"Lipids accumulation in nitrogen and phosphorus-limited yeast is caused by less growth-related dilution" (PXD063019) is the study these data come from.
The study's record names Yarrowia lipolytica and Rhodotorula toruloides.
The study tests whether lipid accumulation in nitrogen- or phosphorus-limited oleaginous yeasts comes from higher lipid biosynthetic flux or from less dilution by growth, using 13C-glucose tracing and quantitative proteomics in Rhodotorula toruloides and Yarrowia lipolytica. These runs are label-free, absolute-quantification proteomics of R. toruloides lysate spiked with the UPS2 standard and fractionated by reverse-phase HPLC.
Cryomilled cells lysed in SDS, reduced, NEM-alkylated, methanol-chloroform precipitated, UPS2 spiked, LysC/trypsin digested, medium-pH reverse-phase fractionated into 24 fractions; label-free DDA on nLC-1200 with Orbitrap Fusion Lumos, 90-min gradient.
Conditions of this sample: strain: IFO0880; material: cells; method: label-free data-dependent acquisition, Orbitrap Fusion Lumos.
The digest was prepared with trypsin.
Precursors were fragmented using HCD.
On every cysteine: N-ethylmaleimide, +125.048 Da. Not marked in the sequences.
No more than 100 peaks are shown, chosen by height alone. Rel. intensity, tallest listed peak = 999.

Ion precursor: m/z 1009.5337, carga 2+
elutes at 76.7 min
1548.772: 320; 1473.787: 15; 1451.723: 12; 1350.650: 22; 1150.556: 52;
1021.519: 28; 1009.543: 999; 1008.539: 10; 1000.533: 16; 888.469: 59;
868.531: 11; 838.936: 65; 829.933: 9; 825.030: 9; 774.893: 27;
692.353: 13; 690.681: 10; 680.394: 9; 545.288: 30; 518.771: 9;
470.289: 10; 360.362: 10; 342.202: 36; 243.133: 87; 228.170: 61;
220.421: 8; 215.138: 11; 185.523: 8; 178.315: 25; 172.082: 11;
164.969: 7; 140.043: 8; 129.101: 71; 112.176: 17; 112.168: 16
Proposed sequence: IEVKPTSIESEIFPAMAR
Chance of being right: 99%
PTMs: none; Molecular formula: C90H148N22O28S; Theoretical neutral mass: 2017.0554 Da; Share of listed intensity explained: 41%; Backbone bonds with an ion: 9 of 17
What each peak is:
215.138 → a2+
228.170 → int(VK)
243.133 → b2+
342.202 → b3+
470.289 → b4+
545.288 → y5+
692.353 → y6+
774.893 → y14++
829.933 → y15-H2O++
838.936 → y15++
888.469 → y16++
1000.533 → parent-H2O++
1021.519 → y9+
1150.556 → y10+
1350.650 → y12+
1451.723 → y13+
1473.787 → b13+
1548.772 → y14+